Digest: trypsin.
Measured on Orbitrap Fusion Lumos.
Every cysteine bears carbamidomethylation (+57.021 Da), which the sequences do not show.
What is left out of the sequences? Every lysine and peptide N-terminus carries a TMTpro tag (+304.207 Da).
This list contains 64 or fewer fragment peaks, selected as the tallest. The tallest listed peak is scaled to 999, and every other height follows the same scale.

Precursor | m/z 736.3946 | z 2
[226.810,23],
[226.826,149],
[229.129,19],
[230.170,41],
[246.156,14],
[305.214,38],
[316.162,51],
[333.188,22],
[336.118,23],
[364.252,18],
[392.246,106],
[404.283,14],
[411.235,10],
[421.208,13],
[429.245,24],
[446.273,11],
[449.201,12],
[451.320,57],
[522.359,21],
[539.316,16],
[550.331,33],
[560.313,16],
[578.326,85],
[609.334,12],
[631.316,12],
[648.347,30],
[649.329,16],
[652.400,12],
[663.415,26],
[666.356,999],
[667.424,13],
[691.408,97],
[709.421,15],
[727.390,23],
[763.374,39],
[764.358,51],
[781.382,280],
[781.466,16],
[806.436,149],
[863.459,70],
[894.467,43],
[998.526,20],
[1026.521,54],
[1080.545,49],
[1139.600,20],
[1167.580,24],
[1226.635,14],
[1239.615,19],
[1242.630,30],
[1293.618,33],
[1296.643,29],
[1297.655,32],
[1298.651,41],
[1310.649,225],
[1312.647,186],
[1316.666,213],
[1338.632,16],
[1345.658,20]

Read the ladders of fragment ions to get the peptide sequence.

In neutral form, the 2+ precursor at m/z 736.3946 has a mass of 1470.775 Da.

With water plus a proton (19.018) as the starting point, the y ladder from the C-terminus reads:
y2 246.156: +227.138 = possibly A + R, or L/I + N, or Q + V
y3 333.188: +87.032 = S
y4 446.273: +113.085 = L/I
y5 609.334: +163.061 = Y
y6 666.356: +57.022 = G
y7 781.382: +115.026 = possibly D
y8 894.467: +113.085 = L/I
y9 1080.545: +186.078 = W
From: last y ion; to: whole peptide (MH+); difference: 391.24 = S with the terminal +304.21

Beginning at a proton (1.007), read the b ions from the N-terminus:
b1 392.246: +391.239 = S with the terminal +304.21
b2 578.326: +186.080 = W
b3 691.408: +113.082 = L/I
b4 806.436: +115.028 = possibly D
b5 863.459: +57.023 = G
b6 1026.521: +163.062 = Y
b7 1139.600: +113.079 = L/I
b8 1226.635: +87.035 = S
Difference between MH+ less water and the last b ion: 227.14 = possibly A + R, or L/I + N, or Q + V

The steps fix SWL[115.028]GYLS[227.138], where a mass stands for residues that they leave open. I and L are not distinguished.

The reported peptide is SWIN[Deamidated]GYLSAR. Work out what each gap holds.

N[Deamidated] accounts for the 115.028 gap (calc. 115.027).
AR accounts for the 227.138 gap (calc. 227.138).
Whole peptide: calculated 1470.779 Da, measured 1470.775.

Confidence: high, 99%
Annotated peaks: y2 (246.156); y3 (333.188); y4 (446.273); y5 (609.334); y6 (666.356); y7 (781.382); y8 (894.467); y9 (1080.545); b1 (392.246); b2 (578.326); b3 (691.408); b4 (806.436); b5 (863.459); b6 (1026.521); b7 (1139.600); b8 (1226.635); y2-NH3 (229.129); y3-NH3 (316.162); y4-NH3 (429.245); y6-H2O (648.347); y6-NH3 (649.329); y7-H2O (763.374); y7-NH3 (764.358); b2-H2O (560.313); a1 (364.252); a2 (550.331); a3 (663.415); a6 (998.526); prec-H2O^2+ (727.390); N[Deamidated]GY internal (336.118); GYLS internal (421.208); IN[Deamidated]GY internal (449.201); cleaved tag (305.214)